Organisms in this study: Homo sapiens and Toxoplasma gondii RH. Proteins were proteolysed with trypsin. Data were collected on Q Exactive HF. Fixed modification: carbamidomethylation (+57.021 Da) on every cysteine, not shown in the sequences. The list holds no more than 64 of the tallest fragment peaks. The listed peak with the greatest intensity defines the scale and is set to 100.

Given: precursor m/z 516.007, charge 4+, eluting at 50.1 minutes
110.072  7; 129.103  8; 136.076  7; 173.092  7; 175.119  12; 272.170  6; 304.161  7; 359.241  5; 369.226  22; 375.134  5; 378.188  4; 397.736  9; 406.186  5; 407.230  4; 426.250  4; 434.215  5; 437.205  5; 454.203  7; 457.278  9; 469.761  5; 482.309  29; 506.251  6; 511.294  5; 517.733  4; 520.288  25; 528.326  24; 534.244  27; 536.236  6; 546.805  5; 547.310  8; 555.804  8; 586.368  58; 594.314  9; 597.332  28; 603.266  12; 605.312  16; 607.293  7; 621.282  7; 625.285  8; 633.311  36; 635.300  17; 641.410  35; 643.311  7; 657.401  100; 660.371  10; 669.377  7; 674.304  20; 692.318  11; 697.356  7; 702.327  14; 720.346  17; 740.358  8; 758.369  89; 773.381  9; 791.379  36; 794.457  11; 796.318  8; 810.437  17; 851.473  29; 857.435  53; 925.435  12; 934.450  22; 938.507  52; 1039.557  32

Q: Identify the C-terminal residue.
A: R, that is, arginine.

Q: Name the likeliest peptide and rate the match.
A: GPNHGAVSACATSGHAAGVALR - 0.99

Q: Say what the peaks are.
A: 110.072 -> imm. H, 173.092 -> internal AT, 175.119 -> y1, 359.241 -> y3, 378.188 -> a4, 397.736 -> y8++, 406.186 -> b4, 426.250 -> y9++, 469.761 -> y10++, 506.251 -> a6, 520.288 -> y11++, 534.244 -> b6, 546.805 -> y12-H2O++, 555.804 -> y12++, 586.368 -> y6, 605.312 -> a7, 633.311 -> b7, 657.401 -> y7, 702.327 -> b8-H2O, 720.346 -> b8, 773.381 -> b9-H2O, 791.379 -> b9, 794.457 -> y8, 851.473 -> y9, 938.507 -> y10, 1039.557 -> y11

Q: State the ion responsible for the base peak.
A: The annotation at m/z 657.401 is y7, which stands for the last 7 residues (AAGVALR), charge 1+.

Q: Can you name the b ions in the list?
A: b4, b6, b7, b8 and b9.

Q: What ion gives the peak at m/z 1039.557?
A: Ion y11 is the peak at m/z 1039.557: the last 11 residues (TSGHAAGVALR), charge 1+.

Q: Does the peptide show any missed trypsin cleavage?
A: No.